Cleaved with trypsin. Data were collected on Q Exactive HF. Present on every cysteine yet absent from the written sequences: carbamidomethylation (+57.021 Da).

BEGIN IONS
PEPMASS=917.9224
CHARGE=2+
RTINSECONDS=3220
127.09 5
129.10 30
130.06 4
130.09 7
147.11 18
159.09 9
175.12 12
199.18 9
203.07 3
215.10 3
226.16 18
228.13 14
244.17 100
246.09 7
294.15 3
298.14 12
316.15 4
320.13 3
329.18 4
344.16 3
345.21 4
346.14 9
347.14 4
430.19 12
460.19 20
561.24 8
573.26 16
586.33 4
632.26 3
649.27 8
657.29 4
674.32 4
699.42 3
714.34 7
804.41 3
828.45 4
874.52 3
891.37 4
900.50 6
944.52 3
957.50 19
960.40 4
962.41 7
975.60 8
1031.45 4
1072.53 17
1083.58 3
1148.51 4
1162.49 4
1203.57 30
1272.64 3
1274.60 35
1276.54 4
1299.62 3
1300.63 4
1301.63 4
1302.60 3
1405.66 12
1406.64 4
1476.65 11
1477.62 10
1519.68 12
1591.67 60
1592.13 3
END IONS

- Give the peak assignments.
  147.11 -> y1 +K, 244.17 -> y2 +P, 586.33 -> y5 +ARD, 699.42 -> y6 +I, 828.45 -> y7 +E, 957.50 -> y8 +E, 1072.53 -> y9 +D, 1203.57 -> y10 +M, 1274.60 -> y11 +A, 1405.66 -> y12 +M, 1519.68 -> y13 +N, 203.07 -> b2 +DS, 316.15 -> b3 +L, 430.19 -> b4 +N, 561.24 -> b5 +M, 632.26 -> b6 +A, 1476.65 -> b13, 1591.67 -> b14 +D, 129.10 -> y1-H2O, 130.09 -> y1-NH3, 226.16 -> y2-H2O, 298.14 -> b3-H2O, 228.13 -> internal LN, 246.09 -> internal NM

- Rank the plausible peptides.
  DSLNMAMDEEIARDPK - 0.99